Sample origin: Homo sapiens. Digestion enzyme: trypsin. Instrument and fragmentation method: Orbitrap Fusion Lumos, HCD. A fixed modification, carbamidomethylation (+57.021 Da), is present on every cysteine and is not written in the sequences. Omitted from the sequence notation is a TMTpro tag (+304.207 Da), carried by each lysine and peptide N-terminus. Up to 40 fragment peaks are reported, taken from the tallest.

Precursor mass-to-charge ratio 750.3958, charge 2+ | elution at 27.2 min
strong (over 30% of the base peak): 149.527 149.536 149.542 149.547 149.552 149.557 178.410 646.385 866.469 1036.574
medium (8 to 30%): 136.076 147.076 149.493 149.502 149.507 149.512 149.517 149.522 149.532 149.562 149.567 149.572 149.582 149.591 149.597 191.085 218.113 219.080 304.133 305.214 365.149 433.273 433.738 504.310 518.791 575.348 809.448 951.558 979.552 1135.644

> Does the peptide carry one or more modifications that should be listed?
Yes, this peptide has oxidation on M10.

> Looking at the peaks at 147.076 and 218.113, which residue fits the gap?
The difference is 71.037, which corresponds to alanine (A), residue mass 71.037.

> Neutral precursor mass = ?
The calculation (m/z − 1.00728) × 2 returns 1498.777 Da.

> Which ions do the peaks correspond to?
136.076 -> Y immonium; 147.076 -> y1+; 218.113 -> y2+; 304.133 -> internal GVM[Oxidation]; 305.214 -> intact tag; 365.149 -> y3+; 433.273 -> b1+; 504.310 -> b2+; 575.348 -> b3+; 646.385 -> b4+; 809.448 -> b5+; 866.469 -> b6+; 951.558 -> a7+; 979.552 -> b7+; 1036.574 -> b8+; 1135.644 -> b9+

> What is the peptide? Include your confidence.
#1 QAAAYGLGVM[Oxidation]AQ - 99%

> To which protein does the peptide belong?
Importin-5 (IPO5, O00410), residues 923 to 934; it is shared, with other genes numbering 1.